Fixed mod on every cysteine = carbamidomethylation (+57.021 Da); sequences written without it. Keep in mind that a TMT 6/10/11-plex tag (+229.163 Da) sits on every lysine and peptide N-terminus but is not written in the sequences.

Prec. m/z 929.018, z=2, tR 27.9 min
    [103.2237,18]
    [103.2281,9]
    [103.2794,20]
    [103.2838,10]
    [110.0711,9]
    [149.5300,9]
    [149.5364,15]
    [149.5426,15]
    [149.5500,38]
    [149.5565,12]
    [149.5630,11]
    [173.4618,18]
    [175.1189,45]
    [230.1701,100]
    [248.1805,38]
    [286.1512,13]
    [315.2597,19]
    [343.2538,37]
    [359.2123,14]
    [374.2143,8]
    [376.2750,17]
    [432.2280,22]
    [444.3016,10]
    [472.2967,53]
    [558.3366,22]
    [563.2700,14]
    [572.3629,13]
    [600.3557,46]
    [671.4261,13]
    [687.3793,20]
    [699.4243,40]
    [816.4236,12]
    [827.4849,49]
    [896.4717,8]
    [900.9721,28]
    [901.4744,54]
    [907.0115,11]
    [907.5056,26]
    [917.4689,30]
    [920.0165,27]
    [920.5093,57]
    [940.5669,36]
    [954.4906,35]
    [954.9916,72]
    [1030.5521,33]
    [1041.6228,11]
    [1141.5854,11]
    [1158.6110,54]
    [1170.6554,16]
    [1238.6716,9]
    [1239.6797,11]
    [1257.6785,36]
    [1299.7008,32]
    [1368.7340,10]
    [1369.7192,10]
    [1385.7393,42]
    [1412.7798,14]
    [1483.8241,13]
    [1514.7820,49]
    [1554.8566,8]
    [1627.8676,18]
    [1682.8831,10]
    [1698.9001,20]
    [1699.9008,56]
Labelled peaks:
175.1189: y1
374.2143: y3
558.3366: y5
687.3793: y6
816.4236: y7
917.4689: y8
1030.5521: y9
1158.6110: y10
1257.6785: y11
1385.7393: y12
1514.7820: y13
343.2538: b1
472.2967: b2
600.3557: b3
699.4243: b4
827.4849: b5
940.5669: b6
1041.6228: b7
1170.6554: b8
1299.7008: b9
1412.7798: b10
1483.8241: b11
1554.8566: b12
286.1512: y2-NH3
1141.5854: y10-NH3
1239.6797: y11-H2O
315.2597: a1
444.3016: a2
572.3629: a3
671.4261: a4
920.0165: prec-H2O(2+)
920.5093: prec-NH3(2+)
230.1701: intact tag
Likeliest peptide: LEQVQLTEELAAQR (0.99)
PTMs: only the fixed ones; Formula: C77[13C]4H138N21[15N]O27; Explained intensity: 60%; Protein match: Coiled-coil domain-containing protein 81 (CCDC81, Q6ZN84); Position in protein: 456-469; Protein's organism: Homo sapiens; Neutral mass: 1856.021 Da; Stretches of unproven order: none

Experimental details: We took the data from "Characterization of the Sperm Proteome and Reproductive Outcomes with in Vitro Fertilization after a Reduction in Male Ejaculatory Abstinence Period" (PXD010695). This sample is of Homo sapiens origin. Experimental condition: material: sperm from semen; clinical group: normal. The proteins were cleaved with trypsin. The peptide ions were fragmented by HCD; the mass spectrometer was Orbitrap Fusion.